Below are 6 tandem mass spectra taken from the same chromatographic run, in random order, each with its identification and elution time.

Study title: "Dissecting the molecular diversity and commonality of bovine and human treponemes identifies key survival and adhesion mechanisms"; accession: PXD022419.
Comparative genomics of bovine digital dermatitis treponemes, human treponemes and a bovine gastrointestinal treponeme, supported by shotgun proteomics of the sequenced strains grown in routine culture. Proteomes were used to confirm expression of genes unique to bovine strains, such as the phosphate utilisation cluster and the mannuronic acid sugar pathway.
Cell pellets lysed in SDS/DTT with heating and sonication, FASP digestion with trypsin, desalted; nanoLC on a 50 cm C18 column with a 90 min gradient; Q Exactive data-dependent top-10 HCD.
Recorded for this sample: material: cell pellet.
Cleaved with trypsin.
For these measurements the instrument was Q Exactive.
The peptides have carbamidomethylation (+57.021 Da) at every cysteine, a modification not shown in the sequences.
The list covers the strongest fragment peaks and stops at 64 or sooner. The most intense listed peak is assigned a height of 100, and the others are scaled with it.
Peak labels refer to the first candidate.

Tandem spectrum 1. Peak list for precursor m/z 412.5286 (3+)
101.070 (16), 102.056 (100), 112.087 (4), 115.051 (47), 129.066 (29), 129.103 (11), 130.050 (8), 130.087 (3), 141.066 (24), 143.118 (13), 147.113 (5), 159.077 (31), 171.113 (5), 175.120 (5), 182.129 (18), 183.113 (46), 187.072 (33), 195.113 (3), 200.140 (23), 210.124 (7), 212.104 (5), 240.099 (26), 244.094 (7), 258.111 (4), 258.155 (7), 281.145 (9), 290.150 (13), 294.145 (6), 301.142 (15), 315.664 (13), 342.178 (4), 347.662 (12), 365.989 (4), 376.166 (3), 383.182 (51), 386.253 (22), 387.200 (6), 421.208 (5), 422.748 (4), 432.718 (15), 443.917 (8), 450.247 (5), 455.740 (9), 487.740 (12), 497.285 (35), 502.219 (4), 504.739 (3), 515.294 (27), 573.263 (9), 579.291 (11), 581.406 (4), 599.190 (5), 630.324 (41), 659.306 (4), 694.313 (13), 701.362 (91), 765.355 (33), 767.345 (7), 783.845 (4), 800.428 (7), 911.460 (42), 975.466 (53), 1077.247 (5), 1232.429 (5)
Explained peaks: 147.11 = y1, 450.25 = y3, 579.29 = y4, 290.15 = y4²⁺, 694.31 = y5, 347.66 = y5²⁺, 765.36 = y6, 383.18 = y6²⁺, 432.72 = y7²⁺, 115.05 = b2, 244.09 = b3, 129.10 = y1-H2O, 130.09 = y1-NH3, 386.25 = y3-CH4SO, 515.29 = y4-CH4SO, 281.15 = y4-H2O²⁺, 630.32 = y5-CH4SO, 315.66 = y5-CH4SO²⁺, 701.36 = y6-CH4SO, 800.43 = y7-CH4SO, 975.47 = y8-NH3, 487.74 = y8-H2O²⁺, 101.07 = immonium Q, 102.06 = immonium E, 112.09 = immonium R-NH3
Likeliest peptide: GGEQVADEM[Oxidation]RK - 0.99
Recorded at 14.0 min

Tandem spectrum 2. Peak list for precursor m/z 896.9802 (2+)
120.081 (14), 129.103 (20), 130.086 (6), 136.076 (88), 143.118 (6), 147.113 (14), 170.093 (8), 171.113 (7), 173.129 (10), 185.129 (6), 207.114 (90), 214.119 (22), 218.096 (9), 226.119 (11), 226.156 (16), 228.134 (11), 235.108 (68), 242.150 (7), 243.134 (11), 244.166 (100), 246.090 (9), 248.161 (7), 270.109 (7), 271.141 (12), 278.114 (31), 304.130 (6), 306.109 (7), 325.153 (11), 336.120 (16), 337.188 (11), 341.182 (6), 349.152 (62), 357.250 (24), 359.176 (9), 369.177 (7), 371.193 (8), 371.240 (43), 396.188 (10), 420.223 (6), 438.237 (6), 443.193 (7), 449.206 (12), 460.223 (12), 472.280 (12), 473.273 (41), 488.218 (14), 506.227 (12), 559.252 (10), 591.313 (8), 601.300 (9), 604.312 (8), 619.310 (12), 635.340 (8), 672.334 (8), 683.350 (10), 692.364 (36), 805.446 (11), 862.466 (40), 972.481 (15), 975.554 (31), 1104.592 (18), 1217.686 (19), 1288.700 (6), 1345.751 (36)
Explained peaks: 147.11 = y1, 244.17 = y2, 357.25 = y3, 472.28 = y4, 635.34 = y5, 692.36 = y6, 805.45 = y7, 862.47 = y8, 975.55 = y9, 1104.59 = y10, 1217.69 = y11, 1345.75 = y13, 235.11 = b2, 349.15 = b3, 129.10 = y1-H2O, 130.09 = y1-NH3, 226.16 = y2-H2O, 488.22 = b5-NH3, 559.25 = b6-NH3, 672.33 = b7-NH3, 207.11 = a2, 143.12 = LG-CO internal, 171.11 = LG internal, 185.13 = AL internal, 214.12 = NV internal, 228.13 = VGA internal, 242.15 = GAL internal, 243.13 = LE internal, 271.14 = NVG internal, 278.11 = YN internal, 336.12 = GYD internal, 371.19 = GALE internal, 449.21 = LGYD internal, 136.08 = immonium Y
Likeliest peptide: AYNVGALELGLGYDLPK - 0.99
Probable co-eluting peptide: NMITGAAQMDGGVLVVSAPDGVMPQTK, charge 3, m/z 896.45; its peaks: 246.09 = b2, 248.16 = y2, 359.18 = b3, 460.22 = b4, 473.27 = y4, 604.31 = y5, 972.48 = y9
Recorded at 68.5 min

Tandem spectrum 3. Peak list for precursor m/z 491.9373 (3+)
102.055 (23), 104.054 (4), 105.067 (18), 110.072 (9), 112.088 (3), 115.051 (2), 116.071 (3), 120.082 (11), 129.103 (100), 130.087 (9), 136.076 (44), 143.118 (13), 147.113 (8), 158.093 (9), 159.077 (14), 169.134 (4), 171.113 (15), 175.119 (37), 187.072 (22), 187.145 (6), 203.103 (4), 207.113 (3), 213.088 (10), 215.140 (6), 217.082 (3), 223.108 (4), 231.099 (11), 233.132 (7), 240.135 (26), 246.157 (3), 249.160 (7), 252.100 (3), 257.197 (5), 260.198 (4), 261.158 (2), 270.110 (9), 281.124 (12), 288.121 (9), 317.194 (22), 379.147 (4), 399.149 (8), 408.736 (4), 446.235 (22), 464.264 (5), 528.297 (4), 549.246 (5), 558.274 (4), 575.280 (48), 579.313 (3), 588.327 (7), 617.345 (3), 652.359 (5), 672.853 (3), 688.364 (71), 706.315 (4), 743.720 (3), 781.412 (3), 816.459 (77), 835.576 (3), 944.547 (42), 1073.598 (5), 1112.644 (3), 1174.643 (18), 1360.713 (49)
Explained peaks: 175.12 = y1, 246.16 = y2, 317.19 = y3, 446.24 = y4, 575.28 = y5, 688.36 = y6, 816.46 = y7, 408.74 = y7²⁺, 944.55 = y8, 1073.60 = y9, 1174.64 = y10, 1360.71 = y12, 171.11 = b2, 579.31 = b10²⁺, 158.09 = y1-NH3, 464.26 = y8-NH3²⁺, 528.30 = y9-H2O²⁺, 143.12 = a2, 159.08 = GE-CO internal, 187.07 = GE internal, 203.10 = ET-CO internal, 213.09 = ET-H2O internal, 231.10 = ET internal, 257.20 = KK internal, 270.11 = GET-H2O internal, 288.12 = GET internal, 102.06 = immonium E, 112.09 = immonium R-NH3
Likeliest peptide: LGETEKKLEEAAR - 0.99
Recorded at 27.3 min

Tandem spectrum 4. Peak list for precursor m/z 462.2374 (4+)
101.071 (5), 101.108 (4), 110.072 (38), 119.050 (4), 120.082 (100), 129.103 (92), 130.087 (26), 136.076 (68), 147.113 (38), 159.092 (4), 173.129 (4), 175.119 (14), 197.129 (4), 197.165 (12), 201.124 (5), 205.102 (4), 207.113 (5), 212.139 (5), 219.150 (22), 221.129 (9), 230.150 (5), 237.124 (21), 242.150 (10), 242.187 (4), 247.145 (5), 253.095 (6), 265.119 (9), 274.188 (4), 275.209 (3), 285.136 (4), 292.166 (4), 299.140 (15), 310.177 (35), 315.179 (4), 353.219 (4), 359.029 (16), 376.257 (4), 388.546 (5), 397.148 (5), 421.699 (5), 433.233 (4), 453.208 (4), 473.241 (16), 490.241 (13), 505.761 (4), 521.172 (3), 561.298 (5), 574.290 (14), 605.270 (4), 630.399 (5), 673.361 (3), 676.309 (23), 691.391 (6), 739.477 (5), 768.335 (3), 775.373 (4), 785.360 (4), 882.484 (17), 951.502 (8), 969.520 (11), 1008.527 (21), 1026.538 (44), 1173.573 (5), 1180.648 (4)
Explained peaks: 147.11 = y1, 310.18 = y2, 473.24 = y3, 237.12 = y3²⁺, 574.29 = y4, 673.36 = y5, 242.19 = b2, 630.40 = b5, 882.48 = b7, 969.52 = b8, 1026.54 = b9, 1173.57 = b10, 129.10 = y1-H2O, 130.09 = y1-NH3, 292.17 = y2-H2O, 353.22 = b3-NH3, 433.23 = b7-NH3²⁺, 951.50 = b8-H2O, 1008.53 = b9-H2O, 101.11 = a1, 173.13 = VT-CO internal, 201.12 = VT internal, 242.15 = IQ internal, 253.10 = HD internal, 265.12 = TY internal, 285.14 = FH internal, 397.15 = HDSG internal, 101.07 = immonium Q, 110.07 = immonium H, 120.08 = immonium F, 136.08 = immonium Y
Likeliest peptide: KIQLFHDSGM[Oxidation]VTYYK - 0.99
Probable co-eluting peptide: FVADWER, charge 2, m/z 461.73; its peaks: 175.12 = y1, 247.15 = b2, 490.24 = y3, 605.27 = y4, 676.31 = y5, 775.37 = y6
Recorded at 41.7 min

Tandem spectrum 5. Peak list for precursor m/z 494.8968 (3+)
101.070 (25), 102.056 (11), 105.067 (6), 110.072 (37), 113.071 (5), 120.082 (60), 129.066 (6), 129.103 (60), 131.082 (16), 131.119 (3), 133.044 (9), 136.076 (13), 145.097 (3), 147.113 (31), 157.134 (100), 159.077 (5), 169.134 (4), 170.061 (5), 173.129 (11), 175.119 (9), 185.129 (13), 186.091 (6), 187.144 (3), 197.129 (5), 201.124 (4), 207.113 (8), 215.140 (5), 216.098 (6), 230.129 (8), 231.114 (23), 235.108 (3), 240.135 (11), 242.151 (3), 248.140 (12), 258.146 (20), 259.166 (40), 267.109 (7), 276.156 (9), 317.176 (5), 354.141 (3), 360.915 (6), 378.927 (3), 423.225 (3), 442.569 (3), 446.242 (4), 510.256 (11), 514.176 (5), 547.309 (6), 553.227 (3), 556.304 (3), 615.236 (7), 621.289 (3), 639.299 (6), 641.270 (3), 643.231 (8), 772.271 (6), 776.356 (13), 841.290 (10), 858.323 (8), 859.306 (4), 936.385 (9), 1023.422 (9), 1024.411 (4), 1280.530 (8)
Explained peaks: 147.11 = y1, 276.16 = y2, 423.23 = y3, 510.26 = y4, 639.30 = y5, 776.36 = y6, 936.39 = y7, 1023.42 = y8, 185.13 = b2, 129.10 = y1-H2O, 258.15 = y2-H2O, 621.29 = y5-H2O, 1280.53 = y10-H2O, 641.27 = y10-NH3²⁺, 157.13 = a2, 207.11 = FS-CO internal, 235.11 = FS internal, 242.15 = IQ internal, 267.11 = HE internal, 354.14 = HES internal, 514.18 = SCHE internal, 101.07 = immonium Q, 102.06 = immonium E, 110.07 = immonium H, 120.08 = immonium F, 133.04 = immonium C(cam)
Likeliest peptide: AIQFSCHESFEK - 0.99
Recorded at 35.5 min

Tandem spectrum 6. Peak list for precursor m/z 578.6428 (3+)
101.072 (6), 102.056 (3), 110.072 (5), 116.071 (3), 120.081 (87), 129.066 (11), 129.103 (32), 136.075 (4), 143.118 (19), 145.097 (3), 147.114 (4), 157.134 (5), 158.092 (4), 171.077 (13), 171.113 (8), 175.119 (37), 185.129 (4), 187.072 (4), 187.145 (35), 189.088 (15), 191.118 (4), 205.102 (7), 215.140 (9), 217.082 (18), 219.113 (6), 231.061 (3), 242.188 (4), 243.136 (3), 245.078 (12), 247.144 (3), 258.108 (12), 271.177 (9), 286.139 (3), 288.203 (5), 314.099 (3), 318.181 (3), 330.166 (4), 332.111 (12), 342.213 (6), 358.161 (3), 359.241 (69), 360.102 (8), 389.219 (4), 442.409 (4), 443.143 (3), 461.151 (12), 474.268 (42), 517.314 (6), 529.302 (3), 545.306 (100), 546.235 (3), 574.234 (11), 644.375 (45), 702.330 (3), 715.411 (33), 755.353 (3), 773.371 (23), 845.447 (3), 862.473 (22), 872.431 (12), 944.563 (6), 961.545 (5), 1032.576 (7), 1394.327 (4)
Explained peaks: 175.12 = y1, 288.20 = y2, 359.24 = y3, 474.27 = y4, 545.31 = y5, 644.38 = y6, 715.41 = y7, 862.47 = y8, 961.55 = y9, 1032.58 = y10, 217.08 = b2, 332.11 = b3, 461.15 = b4, 574.23 = b5, 702.33 = b6, 773.37 = b7, 872.43 = b8, 158.09 = y1-NH3, 271.18 = y2-NH3, 342.21 = y3-NH3, 845.45 = y8-NH3, 314.10 = b3-H2O, 443.14 = b4-H2O, 755.35 = b7-H2O, 189.09 = a2, 143.12 = AV-CO internal, 157.13 = AI-CO internal, 171.11 = AV internal, 185.13 = AI internal, 187.07 = AD internal, 191.12 = FA-CO internal, 215.14 = EL-CO internal, 219.11 = FA internal, 231.06 = DD internal, 242.19 = LK internal, 243.14 = EL internal, 245.08 = DE internal, 247.14 = VF internal, 258.11 = ADA internal, 286.14 = VAD internal, 318.18 = AVF internal, 358.16 = DEL internal, 360.10 = DDE internal, 389.22 = AVFA internal, 102.06 = immonium E, 120.08 = immonium F
Likeliest peptide: TDDELKAVFAVADAIR - 0.99
Recorded at 70.3 min